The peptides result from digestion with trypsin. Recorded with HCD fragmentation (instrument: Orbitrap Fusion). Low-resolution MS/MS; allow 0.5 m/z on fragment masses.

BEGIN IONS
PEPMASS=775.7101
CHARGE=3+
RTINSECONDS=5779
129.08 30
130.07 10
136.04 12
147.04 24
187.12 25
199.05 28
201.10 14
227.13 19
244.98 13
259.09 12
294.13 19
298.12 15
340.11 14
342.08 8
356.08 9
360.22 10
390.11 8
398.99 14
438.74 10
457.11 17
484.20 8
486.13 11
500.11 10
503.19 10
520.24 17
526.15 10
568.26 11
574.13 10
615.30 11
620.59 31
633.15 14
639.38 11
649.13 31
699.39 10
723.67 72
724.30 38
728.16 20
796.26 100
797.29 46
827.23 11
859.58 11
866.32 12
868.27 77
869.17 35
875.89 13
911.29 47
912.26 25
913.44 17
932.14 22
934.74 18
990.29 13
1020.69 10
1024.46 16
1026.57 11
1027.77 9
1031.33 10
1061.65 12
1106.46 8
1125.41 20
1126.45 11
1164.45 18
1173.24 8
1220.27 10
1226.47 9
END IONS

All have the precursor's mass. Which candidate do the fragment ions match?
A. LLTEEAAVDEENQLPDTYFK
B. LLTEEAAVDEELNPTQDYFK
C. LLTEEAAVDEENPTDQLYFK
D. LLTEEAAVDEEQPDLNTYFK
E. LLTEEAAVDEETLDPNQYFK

(E)
Series b and y, matched ions: 9 for A, 9 for B, 9 for C, 9 for D and 14 for E.

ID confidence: confident
Identified fragments:
ion	m/z
y1-H2O	129.08
imm Y	136.04
y1	147.04
a2	199.05
b2	227.13
y2	294.13
y3 or b4	457.11
b7	728.16
y6	796.26
y6 iso1	797.29
b8	827.23
y7	911.29
y7 iso1	912.26
y16++ or b17++	934.74
y8	1024.46
y19++	1106.46
y9	1125.41
y9 iso1	1126.45